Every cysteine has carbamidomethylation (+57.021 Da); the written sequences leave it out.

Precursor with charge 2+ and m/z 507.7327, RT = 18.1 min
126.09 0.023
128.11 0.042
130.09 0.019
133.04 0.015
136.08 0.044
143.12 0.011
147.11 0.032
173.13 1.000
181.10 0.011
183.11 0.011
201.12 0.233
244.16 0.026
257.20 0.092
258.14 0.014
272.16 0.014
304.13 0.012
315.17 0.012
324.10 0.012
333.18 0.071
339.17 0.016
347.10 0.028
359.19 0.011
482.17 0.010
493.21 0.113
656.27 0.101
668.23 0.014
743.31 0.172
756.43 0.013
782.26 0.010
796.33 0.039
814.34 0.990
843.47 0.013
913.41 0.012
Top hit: TVASYCGEK
Certainty: confident, 99%
Elemental formula: C42H67N11O16S
Share of listed intensity explained: 92%
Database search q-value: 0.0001
Organism: Plasmodium falciparum
Precursor neutral mass: 1013.451 Da
Marked peaks: 173.13 -> a2, 814.34 -> y7, 201.12 -> b2, 743.31 -> y6, 493.21 -> y4, 656.27 -> y5, 333.18 -> y3, 136.08 -> imm(Y), 796.33 -> y7-18, 147.11 -> y1, 347.10 -> int CGE, 244.16 -> a3, 130.09 -> y1-17, 133.04 -> imm(C(cam)), 258.14 -> y2-18, 272.16 -> b3, 913.41 -> y8, 315.17 -> y3-18, 324.10 -> int YC, 183.11 -> b2-18, 359.19 -> b4

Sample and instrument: The biological source of the sample is Plasmodium falciparum 3D7. Sample conditions: strain: 3D7; material: schizont-stage parasites (saponin-lysed infected erythrocytes); treatment: vehicle (DMSO); time: 11 hours labelling, 34 to 45 hours post-invasion; medium: RPMI 1640 with Albumax II; extract: YnMyr-labelled proteins, neutravidin enriched. Digestion was done with trypsin. Measurements were performed with Q Exactive as the instrument.